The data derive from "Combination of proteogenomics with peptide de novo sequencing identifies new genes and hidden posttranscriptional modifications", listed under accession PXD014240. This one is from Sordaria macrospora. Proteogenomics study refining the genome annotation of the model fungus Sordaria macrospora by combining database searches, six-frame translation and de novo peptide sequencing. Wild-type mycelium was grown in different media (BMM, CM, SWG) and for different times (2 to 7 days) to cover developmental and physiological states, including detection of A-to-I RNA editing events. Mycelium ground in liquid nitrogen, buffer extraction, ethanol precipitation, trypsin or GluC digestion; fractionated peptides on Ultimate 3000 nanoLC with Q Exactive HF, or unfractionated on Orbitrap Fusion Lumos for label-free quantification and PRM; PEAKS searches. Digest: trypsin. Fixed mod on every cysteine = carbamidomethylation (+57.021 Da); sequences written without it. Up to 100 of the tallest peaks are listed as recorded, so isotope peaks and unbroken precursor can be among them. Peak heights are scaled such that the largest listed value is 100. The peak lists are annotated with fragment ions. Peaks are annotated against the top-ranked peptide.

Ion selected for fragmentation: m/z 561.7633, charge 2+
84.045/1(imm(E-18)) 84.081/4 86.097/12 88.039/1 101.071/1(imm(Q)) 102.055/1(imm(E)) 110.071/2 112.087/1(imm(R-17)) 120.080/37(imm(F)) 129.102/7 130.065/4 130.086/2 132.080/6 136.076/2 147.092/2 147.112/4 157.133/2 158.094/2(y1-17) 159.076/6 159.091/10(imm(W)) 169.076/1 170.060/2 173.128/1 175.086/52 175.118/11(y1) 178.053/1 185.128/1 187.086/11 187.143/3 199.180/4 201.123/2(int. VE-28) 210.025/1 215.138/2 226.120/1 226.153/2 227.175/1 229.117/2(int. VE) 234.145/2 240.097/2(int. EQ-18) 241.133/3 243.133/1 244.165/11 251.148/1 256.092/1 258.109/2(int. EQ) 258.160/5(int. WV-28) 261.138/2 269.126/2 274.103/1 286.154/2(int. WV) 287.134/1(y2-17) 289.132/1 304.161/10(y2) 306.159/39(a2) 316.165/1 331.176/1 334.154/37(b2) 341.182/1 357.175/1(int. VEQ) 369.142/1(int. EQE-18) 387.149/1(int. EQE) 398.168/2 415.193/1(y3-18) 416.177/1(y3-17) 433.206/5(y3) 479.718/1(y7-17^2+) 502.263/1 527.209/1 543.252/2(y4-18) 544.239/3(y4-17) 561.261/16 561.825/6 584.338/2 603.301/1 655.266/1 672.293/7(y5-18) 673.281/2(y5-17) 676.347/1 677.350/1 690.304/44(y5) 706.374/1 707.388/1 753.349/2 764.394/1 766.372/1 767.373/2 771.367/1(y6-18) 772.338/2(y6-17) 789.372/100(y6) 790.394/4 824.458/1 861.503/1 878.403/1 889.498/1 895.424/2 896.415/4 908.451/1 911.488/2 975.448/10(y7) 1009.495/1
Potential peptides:
1. FWVEQEER	99%
Mods: none
Monoisotopic mass: 1121.5142 Da
Precursor error: -1.9 ppm
Intensity explained: 62%
Protein: Spermatogenesis-associated protein 20-like TRX domain-containing protein (SMACR_06007, A0A8S8ZDQ0)
Location: 259-266
Protein's organism: Sordaria macrospora
Residues whose order the peaks leave open: E4-Q5